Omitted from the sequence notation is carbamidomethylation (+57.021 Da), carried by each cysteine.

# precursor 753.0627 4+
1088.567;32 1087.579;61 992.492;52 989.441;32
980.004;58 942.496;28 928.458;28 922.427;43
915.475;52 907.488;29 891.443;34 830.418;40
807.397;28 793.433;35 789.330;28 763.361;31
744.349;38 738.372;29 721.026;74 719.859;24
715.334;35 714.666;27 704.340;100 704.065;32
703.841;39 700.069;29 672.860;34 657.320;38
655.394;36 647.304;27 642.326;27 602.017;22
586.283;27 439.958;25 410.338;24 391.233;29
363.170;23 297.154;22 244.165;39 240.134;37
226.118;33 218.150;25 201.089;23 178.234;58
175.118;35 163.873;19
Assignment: KGAAEEADS[Phospho]EDS[Phospho]DAEEKPVKQEDFPK (confidence 0.90)
Modifications: phosphorylation on S9 and phosphorylation on S12
Molecular formula: C119H187N31O56P2
Monoisotopic mass: 3008.2213 Da
Precursor error: +0.1 ppm
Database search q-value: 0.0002
Organism: Mus musculus
Neutral mass: 3008.222 Da
Residues whose order the peaks leave open: K1-E6, D8-S12, D13-E15, E16-K17, P18-K20, Q21-D23, P25-K26
Fragment matches: 244.165 y2 | 391.233 y3 | 763.361 y6 | 1087.579 y9 | 672.860 y11^2 | 830.418 y14^2 | 586.283 b6 | 657.320 b7 | 240.134 b3-NH3

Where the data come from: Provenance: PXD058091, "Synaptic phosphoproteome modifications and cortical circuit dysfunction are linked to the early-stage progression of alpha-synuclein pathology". Taxonomy: Mus musculus. Sample details: strain: C57; material: sensorimotor cortex homogenate; treatment: alpha-synuclein preformed fibrils; time: 3 months post-injection; extract: phosphopeptide enrichment (PolyMAC). The digest was prepared with trypsin. The fragmentation method was HCD, and the measurements were made on Orbitrap Fusion Lumos.